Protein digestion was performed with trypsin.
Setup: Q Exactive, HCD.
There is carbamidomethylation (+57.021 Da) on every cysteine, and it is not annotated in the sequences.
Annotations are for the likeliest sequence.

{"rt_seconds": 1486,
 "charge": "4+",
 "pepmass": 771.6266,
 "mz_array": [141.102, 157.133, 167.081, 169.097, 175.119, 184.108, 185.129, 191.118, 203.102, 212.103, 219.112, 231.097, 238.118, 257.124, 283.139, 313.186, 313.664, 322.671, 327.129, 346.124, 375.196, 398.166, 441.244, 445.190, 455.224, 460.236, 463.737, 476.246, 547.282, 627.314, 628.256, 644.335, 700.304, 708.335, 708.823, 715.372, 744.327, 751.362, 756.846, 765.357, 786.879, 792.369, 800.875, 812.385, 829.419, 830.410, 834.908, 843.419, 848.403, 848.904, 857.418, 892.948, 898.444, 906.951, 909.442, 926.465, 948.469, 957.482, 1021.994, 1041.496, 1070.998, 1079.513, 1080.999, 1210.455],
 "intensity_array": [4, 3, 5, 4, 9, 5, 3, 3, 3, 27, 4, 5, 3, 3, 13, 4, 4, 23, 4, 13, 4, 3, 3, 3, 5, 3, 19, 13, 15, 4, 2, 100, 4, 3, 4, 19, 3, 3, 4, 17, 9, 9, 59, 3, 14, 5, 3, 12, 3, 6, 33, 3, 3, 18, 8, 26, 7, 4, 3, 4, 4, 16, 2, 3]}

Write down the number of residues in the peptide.
Number of residues: 28.

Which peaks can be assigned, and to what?
175.12 (y1) | 375.20 (y3) | 476.25 (y4) | 547.28 (y5) | 644.34 (y6) | 322.67 (y6^2) | 715.37 (y7) | 829.42 (y8) | 926.47 (y9) | 463.74 (y9^2) | 1041.50 (y10) | 834.91 (y16^2) | 185.13 (b2) | 313.19 (b3) | 441.24 (b4) | 708.34 (b12^2) | 765.36 (b13^2) | 800.88 (b14^2) | 857.42 (b15^2) | 906.95 (b16^2) | 957.48 (b17^2) | 1021.99 (b18^2) | 1079.51 (b19^2) | 627.31 (y6-NH3) | 313.66 (y6-H2O^2) | 812.39 (y8-NH3) | 909.44 (y9-NH3) | 455.22 (y9-NH3^2) | 756.85 (b13-NH3^2) | 792.37 (b14-NH3^2) | 848.90 (b15-NH3^2) | 898.44 (b16-NH3^2) | 948.47 (b17-H2O^2) | 1071.00 (b19-NH3^2) | 157.13 (a2) | 141.10 (internal AP-CO) | 169.10 (internal AP) | 184.11 (internal PN-CO) | 203.10 (internal TE-CO) | 212.10 (internal PN) | 231.10 (internal TE) | 257.12 (internal QQ) | 283.14 (internal PNA) | 327.13 (internal DPN) | 346.12 (internal TED) | 398.17 (internal DPNA) | 445.19 (internal VTED)

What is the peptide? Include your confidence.
LAQQQQLSHHDENALVTEDPNAPATAER (high, 99%)

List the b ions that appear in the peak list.
b2, b3, b4, b12, b13, b14, b15, b16, b17, b18 and b19.

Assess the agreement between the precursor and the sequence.
Expected m/z 771.6249; deviation +2.2 ppm.

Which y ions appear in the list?
y1, y3, y4, y5, y6, y7, y8, y9, y10 and y16.